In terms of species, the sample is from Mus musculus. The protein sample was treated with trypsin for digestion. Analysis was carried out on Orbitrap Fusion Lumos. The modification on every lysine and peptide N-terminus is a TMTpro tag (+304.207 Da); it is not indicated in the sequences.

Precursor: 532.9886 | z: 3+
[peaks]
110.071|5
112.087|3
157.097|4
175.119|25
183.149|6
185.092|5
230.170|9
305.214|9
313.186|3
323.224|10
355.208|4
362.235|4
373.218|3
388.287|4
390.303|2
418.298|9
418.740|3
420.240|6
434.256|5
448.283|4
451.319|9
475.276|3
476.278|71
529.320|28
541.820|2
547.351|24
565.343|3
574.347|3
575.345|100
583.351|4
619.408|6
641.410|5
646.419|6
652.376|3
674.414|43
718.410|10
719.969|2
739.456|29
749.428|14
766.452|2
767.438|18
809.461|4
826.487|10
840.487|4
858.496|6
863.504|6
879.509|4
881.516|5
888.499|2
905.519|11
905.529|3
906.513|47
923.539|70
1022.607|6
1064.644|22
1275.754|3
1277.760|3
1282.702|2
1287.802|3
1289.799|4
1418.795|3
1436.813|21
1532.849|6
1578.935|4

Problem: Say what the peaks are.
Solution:
| m/z | ion |
|---|---|
| 175.119 | y(1) |
| 529.320 | y(4) |
| 739.456 | y(6) |
| 826.487 | y(7) |
| 923.539 | y(8) |
| 1022.607 | y(9) |
| 362.235 | b(1) |
| 476.278 | b(2) |
| 575.345 | b(3) |
| 674.414 | b(4) |
| 858.496 | b(6) |
| 809.461 | y(7)-NH3 |
| 905.529 | y(8)-H2O |
| 906.513 | y(8)-NH3 |
| 840.487 | b(6)-H2O |
| 448.283 | a(2) |
| 547.351 | a(3) |
| 646.419 | a(4) |
| 157.097 | int. PS-CO |
| 185.092 | int. PS |
| 313.186 | int. NVV |
| 355.208 | int. PTR |
| 565.343 | int. PLPTR |
| 112.087 | imm(R-NH3) |
| 305.214 | whole tag |

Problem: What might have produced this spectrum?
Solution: GNVVPSPLPTRR, probability 99%